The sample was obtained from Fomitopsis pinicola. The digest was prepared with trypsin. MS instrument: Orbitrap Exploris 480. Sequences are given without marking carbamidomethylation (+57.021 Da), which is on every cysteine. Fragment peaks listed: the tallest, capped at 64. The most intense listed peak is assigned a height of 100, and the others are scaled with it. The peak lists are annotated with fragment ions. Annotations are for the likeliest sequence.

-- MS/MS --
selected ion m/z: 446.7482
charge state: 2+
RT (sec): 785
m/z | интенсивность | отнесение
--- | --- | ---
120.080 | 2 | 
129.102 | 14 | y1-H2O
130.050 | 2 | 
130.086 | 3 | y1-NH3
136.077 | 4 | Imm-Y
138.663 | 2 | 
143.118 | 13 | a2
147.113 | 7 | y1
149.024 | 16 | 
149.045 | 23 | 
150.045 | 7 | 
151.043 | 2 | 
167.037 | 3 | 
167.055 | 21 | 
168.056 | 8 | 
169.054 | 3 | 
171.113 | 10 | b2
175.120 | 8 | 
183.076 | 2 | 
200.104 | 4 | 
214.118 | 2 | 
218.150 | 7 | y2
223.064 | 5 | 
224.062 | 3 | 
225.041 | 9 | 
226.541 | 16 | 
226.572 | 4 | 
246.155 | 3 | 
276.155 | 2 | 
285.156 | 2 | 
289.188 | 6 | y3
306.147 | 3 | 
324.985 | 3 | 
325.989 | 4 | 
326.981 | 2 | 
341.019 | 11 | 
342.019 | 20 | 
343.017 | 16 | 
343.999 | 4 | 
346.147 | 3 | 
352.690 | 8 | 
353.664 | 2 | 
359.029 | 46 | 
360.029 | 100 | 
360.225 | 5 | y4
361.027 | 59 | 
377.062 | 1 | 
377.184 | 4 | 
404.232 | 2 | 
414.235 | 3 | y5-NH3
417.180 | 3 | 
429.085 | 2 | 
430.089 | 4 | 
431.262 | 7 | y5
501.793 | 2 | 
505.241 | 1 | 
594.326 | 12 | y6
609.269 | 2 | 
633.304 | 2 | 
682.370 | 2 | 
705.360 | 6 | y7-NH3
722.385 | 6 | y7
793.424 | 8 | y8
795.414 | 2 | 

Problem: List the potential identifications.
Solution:
- VAQYAAAAK [almost certain]

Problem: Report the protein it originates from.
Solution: Mannose-6-phosphate isomerase (DAEQUDRAFT_732271, A0A165LQJ0, Daedalea quercina), residues 25 to 33 (shared; other genes: 1).